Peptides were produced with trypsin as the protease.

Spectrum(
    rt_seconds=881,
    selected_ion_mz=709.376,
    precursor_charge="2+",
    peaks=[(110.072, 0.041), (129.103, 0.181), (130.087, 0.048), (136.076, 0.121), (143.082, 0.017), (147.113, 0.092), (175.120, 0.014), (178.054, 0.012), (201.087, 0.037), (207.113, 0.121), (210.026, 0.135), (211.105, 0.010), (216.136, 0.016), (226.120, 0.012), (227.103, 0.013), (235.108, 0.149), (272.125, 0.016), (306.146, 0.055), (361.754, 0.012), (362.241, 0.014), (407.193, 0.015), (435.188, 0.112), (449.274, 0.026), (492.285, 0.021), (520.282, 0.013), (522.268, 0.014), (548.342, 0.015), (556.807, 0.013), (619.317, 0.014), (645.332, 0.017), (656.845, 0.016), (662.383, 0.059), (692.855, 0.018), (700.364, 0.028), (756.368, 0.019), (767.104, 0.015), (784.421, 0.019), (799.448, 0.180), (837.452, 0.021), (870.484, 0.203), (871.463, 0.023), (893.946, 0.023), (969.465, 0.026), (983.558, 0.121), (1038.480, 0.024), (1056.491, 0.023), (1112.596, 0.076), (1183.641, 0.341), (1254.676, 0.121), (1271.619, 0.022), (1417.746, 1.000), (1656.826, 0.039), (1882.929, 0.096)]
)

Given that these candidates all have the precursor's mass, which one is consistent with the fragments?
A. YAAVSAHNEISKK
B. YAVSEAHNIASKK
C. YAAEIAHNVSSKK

It is C, YAAEIAHNVSSKK. Number of matched b and y ions: 10 for A, 7 for B and 21 for C.

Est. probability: 0.99
Fragment matches: immonium H at 110.072; y1-H2O at 129.103; y1-NH3 at 130.087; immonium Y at 136.076; internal AA at 143.082; y1 at 147.113; internal AE at 201.087; a2 at 207.113; internal SK at 216.136; b2 at 235.108; internal AAE at 272.125; b3 at 306.146; y3 at 362.241; a4 at 407.193; b4 at 435.188; y4 at 449.274; y9++ at 492.285; y5 at 548.342; y10++ at 556.807; b6 at 619.317; y6 at 662.383; precursor-H2O++ at 700.364; b7 at 756.368; y7 at 799.448; y8 at 870.484; b9 at 969.465; y9 at 983.558; b10-H2O at 1038.480; b10 at 1056.491; y10 at 1112.596; y11 at 1183.641; y12 at 1254.676; b12 at 1271.619; precursor at 1417.746